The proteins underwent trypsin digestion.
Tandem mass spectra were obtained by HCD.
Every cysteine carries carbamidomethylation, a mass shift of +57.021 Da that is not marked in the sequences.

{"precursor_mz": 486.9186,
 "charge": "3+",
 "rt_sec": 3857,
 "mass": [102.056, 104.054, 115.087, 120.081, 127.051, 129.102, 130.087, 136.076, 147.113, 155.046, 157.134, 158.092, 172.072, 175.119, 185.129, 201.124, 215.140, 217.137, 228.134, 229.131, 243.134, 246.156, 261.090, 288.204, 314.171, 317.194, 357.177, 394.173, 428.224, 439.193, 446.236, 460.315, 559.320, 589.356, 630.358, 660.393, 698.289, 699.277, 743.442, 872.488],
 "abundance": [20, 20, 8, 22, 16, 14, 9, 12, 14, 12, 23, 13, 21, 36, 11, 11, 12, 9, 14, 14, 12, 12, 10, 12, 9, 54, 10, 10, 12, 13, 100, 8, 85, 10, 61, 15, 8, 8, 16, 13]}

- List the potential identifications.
  GNGNLMELAIEAAR, probability 99%

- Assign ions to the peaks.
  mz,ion
102.06,imm. E
104.05,imm. M
155.05,b_2-17
157.13,internal-LA-28
158.09,y_1-17
172.07,b_2
175.12,y_1
185.13,internal-LA
215.14,internal-EL-28
228.13,internal-NL
229.13,y_2-17
243.13,internal-EL
246.16,y_2
261.09,internal-ME
314.17,internal-ELA
317.19,y_3
428.22,y_4-18
439.19,b_5-17
446.24,y_4
559.32,y_5
630.36,y_6
698.29,b_7-18
699.28,b_7-17
743.44,y_7
872.49,y_8

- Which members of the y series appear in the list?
  y1, y2, y3, y4, y5, y6, y7 and y8.